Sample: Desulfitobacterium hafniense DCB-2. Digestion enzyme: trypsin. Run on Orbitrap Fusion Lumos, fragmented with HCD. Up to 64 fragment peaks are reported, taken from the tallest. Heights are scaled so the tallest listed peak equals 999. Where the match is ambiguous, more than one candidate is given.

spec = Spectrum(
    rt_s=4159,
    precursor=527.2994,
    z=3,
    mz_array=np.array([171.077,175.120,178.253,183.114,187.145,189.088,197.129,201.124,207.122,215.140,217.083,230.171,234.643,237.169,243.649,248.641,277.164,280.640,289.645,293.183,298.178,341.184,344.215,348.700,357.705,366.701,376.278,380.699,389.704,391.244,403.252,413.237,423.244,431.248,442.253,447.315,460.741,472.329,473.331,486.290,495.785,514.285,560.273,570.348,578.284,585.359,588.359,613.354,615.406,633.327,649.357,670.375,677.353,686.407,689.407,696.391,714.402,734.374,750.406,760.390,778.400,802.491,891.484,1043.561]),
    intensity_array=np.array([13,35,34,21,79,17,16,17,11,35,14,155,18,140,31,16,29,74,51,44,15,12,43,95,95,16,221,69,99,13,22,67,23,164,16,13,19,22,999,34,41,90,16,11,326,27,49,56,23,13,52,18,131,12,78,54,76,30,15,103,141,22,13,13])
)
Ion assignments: [(376.278, "y1 +K(tmt)"), (473.331, "y2 +P"), (237.169, "y2^2"), (588.359, "y3 +D"), (689.407, "y4 +T"), (802.491, "y5 +I"), (344.215, "b1 +(tmt)-N"), (431.248, "b2 +S"), (578.284, "b3 +M(ox)"), (677.353, "b4 +V"), (778.400, "b5 +T"), (891.484, "b6 +I"), (570.348, "y3-18"), (413.237, "b2-18"), (514.285, "b3-64"), (560.273, "b3-18"), (613.354, "b4-64"), (714.402, "b5-64"), (760.390, "b5-18"), (1043.561, "b8-64"), (403.252, "a2"), (649.357, "a4"), (750.406, "a5"), (183.114, "int(VT-18)"), (187.145, "int(TI-28)"), (189.088, "int(TD-28)"), (197.129, "int(TI-18)"), (201.124, "int(VT)"), (215.140, "int(TI)"), (217.083, "int(TD)"), (230.171, "whole tag")]
Proposed peptides:
#1 (tmt)-NSM(ox)VTITDPK(tmt) 99%
Modified residues: a TMT 6/10/11-plex tag on the N-terminus, oxidation on M3 and a TMT 6/10/11-plex tag on K10 | Molecular formula: C62[13C]8H120N14[15N]2O22S | Calculated mass: 1578.8693 Da | Explained intensity: 74% | Backbone bonds with an ion: 9 of 9 | Protein: Small ribosomal subunit protein uS11 (rpsK, B8G1Z2) | Organism: Desulfitobacterium hafniense | Termini: one end was not made by the enzyme | Order not fixed by the main ion series: none